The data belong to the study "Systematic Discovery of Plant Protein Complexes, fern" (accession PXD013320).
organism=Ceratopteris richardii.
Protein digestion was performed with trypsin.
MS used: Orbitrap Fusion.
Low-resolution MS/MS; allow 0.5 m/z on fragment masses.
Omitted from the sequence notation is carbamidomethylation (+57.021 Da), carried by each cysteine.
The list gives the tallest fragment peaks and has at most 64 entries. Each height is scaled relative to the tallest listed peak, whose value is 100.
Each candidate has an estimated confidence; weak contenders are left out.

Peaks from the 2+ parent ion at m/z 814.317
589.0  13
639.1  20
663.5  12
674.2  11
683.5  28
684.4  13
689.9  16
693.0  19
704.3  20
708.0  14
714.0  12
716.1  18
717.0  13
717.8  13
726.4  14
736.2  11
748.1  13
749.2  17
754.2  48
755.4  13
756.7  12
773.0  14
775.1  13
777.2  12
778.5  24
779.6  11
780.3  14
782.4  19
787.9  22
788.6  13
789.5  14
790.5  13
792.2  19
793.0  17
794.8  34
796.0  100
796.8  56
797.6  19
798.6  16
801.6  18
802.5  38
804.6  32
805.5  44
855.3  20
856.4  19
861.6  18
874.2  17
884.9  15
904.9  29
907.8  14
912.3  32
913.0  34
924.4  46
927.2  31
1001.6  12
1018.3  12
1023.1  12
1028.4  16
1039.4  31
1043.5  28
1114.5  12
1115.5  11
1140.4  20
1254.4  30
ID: DEENTDGLDDFDDK (high, 99%)
Modifications: none
Theoretical neutral mass: 1626.6169 Da
Explained intensity: 23%
Bond coverage: 6 of 13
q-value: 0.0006
Observed mass: 1626.619 Da
Residues the ladder does not order: D1-E3, G7-L8, D10-K14
Peak identities: 754.2 (y6); 924.4 (y8); 805.5 (precursor-H2O(2+)); 1039.4 (y9); 1254.4 (y11); 1140.4 (y10); 639.1 (y5); 704.3 (b6); 874.2 (b8); 589.0 (b5); 755.4 (y6 13C); 736.2 (y6-H2O)